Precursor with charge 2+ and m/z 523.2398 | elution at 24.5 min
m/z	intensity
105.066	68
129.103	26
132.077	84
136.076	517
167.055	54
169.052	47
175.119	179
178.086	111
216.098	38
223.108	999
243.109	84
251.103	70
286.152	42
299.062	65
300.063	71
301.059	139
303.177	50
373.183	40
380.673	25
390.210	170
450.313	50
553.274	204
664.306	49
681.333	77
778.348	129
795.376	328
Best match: SYNQYSQR (confidence 0.99)
Modifications: none
Formula: C44H64N14O16
Calculated monoisotopic mass: 1044.4625 Da
Backbone bonds with an ion: 6 of 7
Neutral mass: 1044.465 Da
Order taken from the database: S1-Y2
Fragment annotation: immonium Y at 136.076; y1 at 175.119; internal SQ at 216.098; a2 at 223.108; internal NQ at 243.109; b2 at 251.103; y2-NH3 at 286.152; y2 at 303.177; y3-NH3 at 373.183; y3 at 390.210; y4 at 553.274; y5-NH3 at 664.306; y5 at 681.333; y6-NH3 at 778.348; y6 at 795.376

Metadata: The sample material stems from Equus caballus. Sample conditions: material: synovial fluid; extract: ProteoMiner depleted. Enzyme used for proteolysis: trypsin. Which instrument? Q Exactive.